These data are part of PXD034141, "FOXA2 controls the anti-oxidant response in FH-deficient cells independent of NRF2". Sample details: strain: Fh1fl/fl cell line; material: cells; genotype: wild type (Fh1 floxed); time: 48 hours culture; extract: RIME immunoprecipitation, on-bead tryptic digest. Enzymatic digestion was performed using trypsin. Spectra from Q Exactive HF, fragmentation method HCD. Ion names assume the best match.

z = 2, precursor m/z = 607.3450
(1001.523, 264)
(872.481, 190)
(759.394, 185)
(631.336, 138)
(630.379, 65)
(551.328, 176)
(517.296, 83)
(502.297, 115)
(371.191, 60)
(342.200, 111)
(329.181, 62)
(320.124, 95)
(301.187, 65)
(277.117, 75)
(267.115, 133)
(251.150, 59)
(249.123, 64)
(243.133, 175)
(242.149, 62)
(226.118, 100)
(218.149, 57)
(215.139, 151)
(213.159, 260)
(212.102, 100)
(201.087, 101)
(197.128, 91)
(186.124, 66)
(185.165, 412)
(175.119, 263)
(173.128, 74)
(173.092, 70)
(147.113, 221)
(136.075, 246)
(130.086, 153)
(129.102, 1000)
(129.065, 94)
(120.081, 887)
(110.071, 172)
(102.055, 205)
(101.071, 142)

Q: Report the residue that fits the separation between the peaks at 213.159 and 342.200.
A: It works out to 129.041, which fits glutamate (E) (residue mass 129.043).

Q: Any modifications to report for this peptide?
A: No, none to report.

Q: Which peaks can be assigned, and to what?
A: y1 = 175.119, y4 = 502.297, y5 = 631.336, y6 = 759.394, y7 = 872.481, y8 = 1001.523, b2 = 213.159, b3 = 342.200, a2 = 185.165, internal-ELQ = 371.191, Q immonium = 101.071, E immonium = 102.055

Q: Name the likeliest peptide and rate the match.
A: VLELQEVIDR
Certainty: 0.99
Also possible: nothing close

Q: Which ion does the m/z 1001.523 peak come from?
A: m/z 1001.523 is labelled y8, which refers to the last 8 residues (ELQEVIDR), charge 1+.

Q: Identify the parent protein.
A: Liprin-alpha 1 (Ppfia1, B8QI33), residues 251 to 260.

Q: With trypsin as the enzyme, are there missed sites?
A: Missed sites: 0.

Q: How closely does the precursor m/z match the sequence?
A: The calculated value is m/z 607.3430, and the resulting error is +3.3 ppm.